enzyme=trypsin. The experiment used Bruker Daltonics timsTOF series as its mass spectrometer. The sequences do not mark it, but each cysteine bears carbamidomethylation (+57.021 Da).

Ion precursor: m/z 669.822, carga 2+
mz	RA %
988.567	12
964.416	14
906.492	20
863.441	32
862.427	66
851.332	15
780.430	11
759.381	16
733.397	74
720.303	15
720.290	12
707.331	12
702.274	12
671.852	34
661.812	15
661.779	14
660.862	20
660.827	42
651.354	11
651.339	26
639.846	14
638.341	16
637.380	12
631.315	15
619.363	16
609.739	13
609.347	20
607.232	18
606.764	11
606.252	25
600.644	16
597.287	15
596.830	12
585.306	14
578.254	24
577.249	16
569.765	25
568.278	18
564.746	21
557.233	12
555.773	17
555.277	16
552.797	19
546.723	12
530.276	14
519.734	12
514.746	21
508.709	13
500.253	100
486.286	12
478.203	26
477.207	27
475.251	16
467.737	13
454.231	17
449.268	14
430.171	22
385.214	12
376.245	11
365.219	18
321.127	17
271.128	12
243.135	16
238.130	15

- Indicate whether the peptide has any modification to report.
  Yes, it bears cyclisation to pyroglutamate on the N-terminus.

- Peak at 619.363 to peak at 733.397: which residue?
  The residue mass of asparagine (N) is 114.043, which matches the gap of 114.034.

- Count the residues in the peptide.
  Number of residues: 11.

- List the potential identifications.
  * (-17.03)-QVEHENMLSLR 99%

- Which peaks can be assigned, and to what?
  477.207,b4
500.253,y8++
555.773,y9-H2O++
578.254,a5
606.252,b5
619.363,y5
720.290,b6
733.397,y6
851.332,b7
964.416,b8

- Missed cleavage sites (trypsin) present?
  Count: 0.